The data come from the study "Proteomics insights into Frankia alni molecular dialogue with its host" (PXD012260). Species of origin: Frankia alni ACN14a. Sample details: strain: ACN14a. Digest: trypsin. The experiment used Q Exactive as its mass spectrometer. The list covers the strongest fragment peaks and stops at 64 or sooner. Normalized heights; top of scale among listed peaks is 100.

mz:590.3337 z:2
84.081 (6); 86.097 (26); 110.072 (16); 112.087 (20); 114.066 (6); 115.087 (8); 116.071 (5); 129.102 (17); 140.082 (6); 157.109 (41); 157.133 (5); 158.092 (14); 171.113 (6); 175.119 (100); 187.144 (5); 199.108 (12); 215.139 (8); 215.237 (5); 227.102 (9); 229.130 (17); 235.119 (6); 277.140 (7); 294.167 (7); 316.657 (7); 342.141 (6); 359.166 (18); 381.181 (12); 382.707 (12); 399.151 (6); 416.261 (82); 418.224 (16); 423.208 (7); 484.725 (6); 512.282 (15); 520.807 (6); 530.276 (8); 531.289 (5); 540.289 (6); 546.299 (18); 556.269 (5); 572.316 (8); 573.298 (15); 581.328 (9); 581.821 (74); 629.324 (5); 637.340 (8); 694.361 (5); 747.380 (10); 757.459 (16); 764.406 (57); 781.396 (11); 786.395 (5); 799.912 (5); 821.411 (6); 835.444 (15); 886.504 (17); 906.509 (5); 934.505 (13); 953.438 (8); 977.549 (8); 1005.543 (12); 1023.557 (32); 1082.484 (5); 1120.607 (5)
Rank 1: RHELLDAVAR, 0.99
Calculated monoisotopic mass: 1178.6520 Da
Mass error: +0.7 ppm
Matched intensity: 70%
Cleavages seen: 8 of 9
Protein's organism: Frankia alni
Residues the ladder does not order: none
Fragment assignments: 175.12 [y1] | 416.26 [y4] | 531.29 [y5] | 757.46 [y7] | 886.50 [y8] | 1023.56 [y9] | 512.28 [y9(2+)] | 294.17 [b2] | 423.21 [b3] | 764.41 [b6] | 382.71 [b6(2+)] | 835.44 [b7] | 418.22 [b7(2+)] | 934.51 [b8] | 1005.54 [b9] | 157.11 [y1-H2O] | 158.09 [y1-NH3] | 229.13 [y2-NH3] | 277.14 [b2-NH3] | 747.38 [b6-NH3] | 906.51 [a8] | 977.55 [a9] | 581.33 [precursor-H2O(2+)] | 581.82 [precursor-NH3(2+)] | 171.11 [internal AV] | 86.10 [Imm-L/I] | 110.07 [Imm-H] | 112.09 [Imm-R-NH3]